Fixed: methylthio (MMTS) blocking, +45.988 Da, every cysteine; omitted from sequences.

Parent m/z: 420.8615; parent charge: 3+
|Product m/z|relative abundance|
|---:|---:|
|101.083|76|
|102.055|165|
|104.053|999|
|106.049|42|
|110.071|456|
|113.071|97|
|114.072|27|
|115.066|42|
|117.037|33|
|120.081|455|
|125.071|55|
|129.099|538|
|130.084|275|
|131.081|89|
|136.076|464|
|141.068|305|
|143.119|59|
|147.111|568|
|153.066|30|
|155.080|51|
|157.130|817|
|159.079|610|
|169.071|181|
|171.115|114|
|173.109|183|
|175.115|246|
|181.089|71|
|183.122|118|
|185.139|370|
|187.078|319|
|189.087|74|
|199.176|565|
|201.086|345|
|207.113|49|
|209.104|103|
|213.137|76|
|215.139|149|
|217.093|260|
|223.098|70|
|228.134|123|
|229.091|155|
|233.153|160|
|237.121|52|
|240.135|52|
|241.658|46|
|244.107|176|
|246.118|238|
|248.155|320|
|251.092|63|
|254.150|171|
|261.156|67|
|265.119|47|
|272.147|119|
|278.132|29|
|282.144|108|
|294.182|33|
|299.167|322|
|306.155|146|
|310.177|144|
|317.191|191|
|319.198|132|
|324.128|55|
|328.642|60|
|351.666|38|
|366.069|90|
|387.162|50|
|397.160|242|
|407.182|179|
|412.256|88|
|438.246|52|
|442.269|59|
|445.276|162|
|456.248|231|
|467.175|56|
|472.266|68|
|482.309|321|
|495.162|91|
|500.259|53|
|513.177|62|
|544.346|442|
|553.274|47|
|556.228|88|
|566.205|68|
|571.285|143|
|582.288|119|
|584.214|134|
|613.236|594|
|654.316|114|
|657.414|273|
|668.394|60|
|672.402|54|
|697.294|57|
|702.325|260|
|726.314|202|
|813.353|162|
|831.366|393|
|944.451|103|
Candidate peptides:
1. MNALEMDHATK (0.99)
Modifications: none
Molecular formula: C51H85N15O18S2
Calculated mass: 1259.5638 Da
Error: -0.9 ppm
Share of listed intensity explained: 23%
Backbone bonds with an ion: 6 of 10
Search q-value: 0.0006
Residues whose order the peaks leave open: M1-A3, D7-H8, A9-T10
Peak labels:
102.055,imm E
104.053,imm M
110.071,imm H
130.084,y1-NH3
147.111,y1
319.198,y3
324.128,int(DHA)
351.666,y6++
407.182,y7-H2O++
438.246,y4-H2O
513.177,int(EMDH)
553.274,y5-H2O
571.285,y5
702.325,y6
813.353,y7-H2O
831.366,y7
944.451,y8

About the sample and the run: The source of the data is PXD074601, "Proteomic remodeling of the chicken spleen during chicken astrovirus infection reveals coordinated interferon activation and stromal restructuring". The sample material stems from Gallus gallus. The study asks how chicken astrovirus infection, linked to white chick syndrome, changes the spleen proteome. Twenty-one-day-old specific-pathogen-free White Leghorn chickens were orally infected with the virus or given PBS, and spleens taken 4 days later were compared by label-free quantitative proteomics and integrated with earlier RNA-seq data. Spleen homogenized in SDS buffer, FASP digestion with trypsin/LysC after TCEP reduction and MMTS alkylation; nanoAcquity UPLC RP-18 160 min gradient, Q Exactive, data-dependent top-12 MS/MS, label-free quantification. Recorded for this sample: strain: specific-pathogen-free White Leghorn; material: spleen; time: 4 days post-infection. The peptides result from digestion with trypsin. Instrument | Q Exactive.